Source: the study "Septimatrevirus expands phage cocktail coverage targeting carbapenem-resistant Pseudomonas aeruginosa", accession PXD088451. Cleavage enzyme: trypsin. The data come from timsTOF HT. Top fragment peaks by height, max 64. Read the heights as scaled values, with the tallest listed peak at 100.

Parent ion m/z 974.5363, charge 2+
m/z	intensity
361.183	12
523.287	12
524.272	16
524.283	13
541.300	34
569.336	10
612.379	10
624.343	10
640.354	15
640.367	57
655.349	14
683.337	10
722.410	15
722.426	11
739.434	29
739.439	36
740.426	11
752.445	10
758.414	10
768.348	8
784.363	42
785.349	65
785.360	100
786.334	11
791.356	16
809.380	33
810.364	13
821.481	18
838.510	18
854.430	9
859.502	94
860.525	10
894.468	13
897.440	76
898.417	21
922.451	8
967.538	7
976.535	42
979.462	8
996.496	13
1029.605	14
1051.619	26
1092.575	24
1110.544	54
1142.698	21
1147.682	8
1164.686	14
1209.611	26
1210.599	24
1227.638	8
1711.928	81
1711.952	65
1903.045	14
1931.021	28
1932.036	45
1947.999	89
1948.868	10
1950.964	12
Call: ANILEVVVNVIPNT(-h2o)EGER, 0.25 or ANILEVVVNVIPNTE(-h2o)GER, 0.10
Same sequence; the site is what is uncertain.
Observed mass: 1947.058 Da
Interpreted peaks under the best match:
y_3	361.183
y_7	784.363
y_8	897.440
y_9	996.496
y_10	1110.544
y_11	1209.611
b_5	541.300
b_6	640.367
b_7	739.434
b_8	838.510
b_10	1051.619
b_11	1164.686
b_5-H2O	523.287
b_5-NH3	524.272
b_7-NH3	722.410
b_8-NH3	821.481
b_11-NH3	1147.682